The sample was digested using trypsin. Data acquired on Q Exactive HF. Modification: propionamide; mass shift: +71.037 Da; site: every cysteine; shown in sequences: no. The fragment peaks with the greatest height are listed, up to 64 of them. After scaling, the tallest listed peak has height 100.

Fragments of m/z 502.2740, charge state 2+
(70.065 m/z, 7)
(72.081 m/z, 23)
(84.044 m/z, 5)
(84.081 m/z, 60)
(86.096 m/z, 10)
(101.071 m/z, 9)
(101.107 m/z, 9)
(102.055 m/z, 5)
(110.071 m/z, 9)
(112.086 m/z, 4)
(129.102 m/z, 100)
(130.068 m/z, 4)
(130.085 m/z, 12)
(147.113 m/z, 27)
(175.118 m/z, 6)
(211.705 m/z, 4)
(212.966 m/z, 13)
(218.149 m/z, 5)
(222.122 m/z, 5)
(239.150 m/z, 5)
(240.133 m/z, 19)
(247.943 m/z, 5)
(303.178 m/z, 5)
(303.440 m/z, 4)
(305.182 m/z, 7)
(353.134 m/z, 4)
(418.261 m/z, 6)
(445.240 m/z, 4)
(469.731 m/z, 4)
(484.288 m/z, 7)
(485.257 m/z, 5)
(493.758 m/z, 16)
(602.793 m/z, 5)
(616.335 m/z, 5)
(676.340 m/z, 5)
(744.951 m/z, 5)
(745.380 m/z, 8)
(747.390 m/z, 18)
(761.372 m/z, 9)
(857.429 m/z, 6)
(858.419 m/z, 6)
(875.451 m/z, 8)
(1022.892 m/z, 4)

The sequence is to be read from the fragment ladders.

Neutral precursor mass: 1002.533 Da, from m/z 502.2740 at charge 2+.

y-ion ladder, read starting at the C-terminus, from H2O plus a proton (19.018):
y1 147.113: +128.095 = K
y2 218.149: +71.036 = A
y3 305.182: +87.033 = S
y4 418.261: +113.079 = L/I
y6 676.340: +258.079 = perhaps E + E
y7 747.390: +71.050 = A
y8 875.451: +128.061 = Q
Last y ion to MH+: 128.09 = K

Reading, N- to C-terminus: KQA[gap 258.079]LSAK (unresolved stretches are given as masses). L stands for leucine or isoleucine, which have the same mass.

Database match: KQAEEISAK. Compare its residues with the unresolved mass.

EE weighs 258.085, for the gap of 258.079.
The peptide's calculated mass is 1002.535 Da.

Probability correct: 99%
Peak identities: E-18 immonium at 84.04 | K-17 immonium at 84.08 | L/I immonium at 86.10 | Q immonium at 101.07 | a1 at 101.11 | E immonium at 102.06 | y1-18 at 129.10 | y1-17 at 130.09 | y1 at 147.11 | y2 at 218.15 | b2-18 at 239.15 | b2-17 at 240.13 | y3 at 305.18 | y4 at 418.26 | precursor-17(2+) at 493.76 | y6 at 676.34 | y7 at 747.39 | b8 at 857.43 | y8-17 at 858.42 | y8 at 875.45